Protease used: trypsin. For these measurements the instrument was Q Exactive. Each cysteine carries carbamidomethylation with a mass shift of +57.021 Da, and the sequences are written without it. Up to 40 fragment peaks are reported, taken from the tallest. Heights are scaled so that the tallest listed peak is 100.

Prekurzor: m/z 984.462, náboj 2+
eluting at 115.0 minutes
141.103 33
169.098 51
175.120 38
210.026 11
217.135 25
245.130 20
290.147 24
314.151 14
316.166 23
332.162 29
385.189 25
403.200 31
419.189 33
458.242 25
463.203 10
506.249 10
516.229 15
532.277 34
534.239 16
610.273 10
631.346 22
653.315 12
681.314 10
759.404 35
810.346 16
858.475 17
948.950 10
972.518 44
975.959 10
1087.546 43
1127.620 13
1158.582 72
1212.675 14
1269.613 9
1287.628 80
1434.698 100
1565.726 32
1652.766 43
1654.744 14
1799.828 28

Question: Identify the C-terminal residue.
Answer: The residue is arginine (R).

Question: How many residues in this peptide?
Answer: Peptide length = 17 residues.

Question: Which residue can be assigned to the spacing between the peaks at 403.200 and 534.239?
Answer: gap=131.039; residue=methionine (M); residue mass=131.040

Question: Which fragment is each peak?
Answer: y(1) +R (175.12), y(2) +D (290.15), y(3) +E (419.19), y(4) +I (532.28), y(5) +V (631.35), y(6) +Q (759.40), y(7) +V (858.48), y(8) +N (972.52), y(9) +D (1087.55), y(10) +A (1158.58), y(11) +E (1287.63), y(12) +F (1434.70), y(13) +M (1565.73), y(14) +S (1652.77), y(15) +F (1799.83), y(16)^2 +P (948.95), b(2) +AP (169.10), b(3) +F (316.17), b(4) +S (403.20), b(5) +M (534.24), b(6) +F (681.31), b(7) +E (810.35), y(11)-H2O (1269.61), b(4)-H2O (385.19), b(5)-H2O (516.23), a(2) (141.10), a(5) (506.25), a(6) (653.32), parent-NH3^2 (975.96), internal-PF-CO (217.14), internal-PF (245.13), internal-PFS-H2O (314.15), internal-PFS (332.16), internal-PFSM (463.20), internal-PFSMF (610.27)

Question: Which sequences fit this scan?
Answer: APFSMFEADNVQVIEDR (prob. 0.99)

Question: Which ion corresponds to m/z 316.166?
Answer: m/z 316.166 is due to b(3), that is, the first 3 residues (APF), charge 1+.

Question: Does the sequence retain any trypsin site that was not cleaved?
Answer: Zero missed sites.